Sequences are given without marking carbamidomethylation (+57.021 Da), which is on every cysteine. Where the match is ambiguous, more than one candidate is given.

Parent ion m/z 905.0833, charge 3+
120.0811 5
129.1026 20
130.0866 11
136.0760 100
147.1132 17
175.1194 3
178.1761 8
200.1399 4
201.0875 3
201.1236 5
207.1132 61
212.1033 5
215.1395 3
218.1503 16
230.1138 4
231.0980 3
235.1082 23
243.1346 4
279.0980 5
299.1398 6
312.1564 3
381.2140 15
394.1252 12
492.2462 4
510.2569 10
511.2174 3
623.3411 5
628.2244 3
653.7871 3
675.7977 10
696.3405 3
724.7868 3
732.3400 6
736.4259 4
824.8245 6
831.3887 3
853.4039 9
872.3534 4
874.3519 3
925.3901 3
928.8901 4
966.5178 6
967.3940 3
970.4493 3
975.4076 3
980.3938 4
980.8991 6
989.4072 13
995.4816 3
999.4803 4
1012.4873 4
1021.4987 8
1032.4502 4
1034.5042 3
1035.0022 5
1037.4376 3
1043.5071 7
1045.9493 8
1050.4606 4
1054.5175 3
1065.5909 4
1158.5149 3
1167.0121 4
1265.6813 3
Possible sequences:
1. AYYDDPNGTALTQAEVTELIEYAK with a calcium ion in place of two protons (+37.947 Da); the site is not settled 0.40
2. anything else 0.60
Fragment assignments:
mz,ion
129.1026,y1-H2O
130.0866,y1-NH3
136.0760,Imm-Y
147.1132,y1
200.1399,y2-H2O
201.1236,y2-NH3
207.1132,a2
212.1033,int PN
215.1395,int LT
218.1503,y2
230.1138,int TQ
231.0980,int TE
235.1082,b2
243.1346,int EL
279.0980,int YD
381.2140,y3
394.1252,int YDD
492.2462,y4-H2O
510.2569,y4
623.3411,y5
628.2244,b5
736.4259,y6
966.5178,y8
1034.5042,y19-H2O++
1035.0022,y19-NH3++
1043.5071,y19++
1065.5909,y9

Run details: Digestion enzyme: trypsin. Note that the data were acquired on Orbitrap Fusion Lumos with HCD fragmentation.